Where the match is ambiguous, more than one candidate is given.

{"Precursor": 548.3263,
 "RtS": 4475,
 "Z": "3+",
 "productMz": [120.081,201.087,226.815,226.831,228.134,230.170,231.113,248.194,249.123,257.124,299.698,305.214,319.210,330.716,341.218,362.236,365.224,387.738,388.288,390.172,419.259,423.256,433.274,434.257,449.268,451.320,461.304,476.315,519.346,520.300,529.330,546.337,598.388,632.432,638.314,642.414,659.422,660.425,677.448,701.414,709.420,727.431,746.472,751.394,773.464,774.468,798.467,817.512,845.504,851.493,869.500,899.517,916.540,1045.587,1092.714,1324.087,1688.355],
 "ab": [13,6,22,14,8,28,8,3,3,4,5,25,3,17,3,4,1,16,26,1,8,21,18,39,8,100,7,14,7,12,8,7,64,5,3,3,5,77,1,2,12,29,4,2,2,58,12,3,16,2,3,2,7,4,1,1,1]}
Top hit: (tmtpro)-ELINAAEFK(tmtpro) [99%]
PTMs: a TMTpro tag on the N-terminus and a TMTpro tag on K9 | Calculated mass: 1641.9587 Da | Precursor error: -1.0 ppm | Share of listed intensity explained: 67% | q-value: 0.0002
Marked peaks: Imm-F = 120.081, int AE = 201.087, int IN = 228.134, int NAA = 257.124, y2^2 = 299.698, whole tag = 305.214, int LIN = 341.218, b1 = 434.257, y1 = 451.320, a2 = 519.346, b2-H2O = 529.330, y2 = 598.388, a3 = 632.432, b3-H2O = 642.414, b3 = 660.425, y3-H2O = 709.420, y3 = 727.431, a4 = 746.472, b4 = 774.468, y4 = 798.467, a5 = 817.512, b5 = 845.504, y5-H2O = 851.493, y5 = 869.500, b6-NH3 = 899.517, b6 = 916.540, b7 = 1045.587

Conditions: Digestion protease: trypsin. Recorded on Orbitrap Fusion Lumos.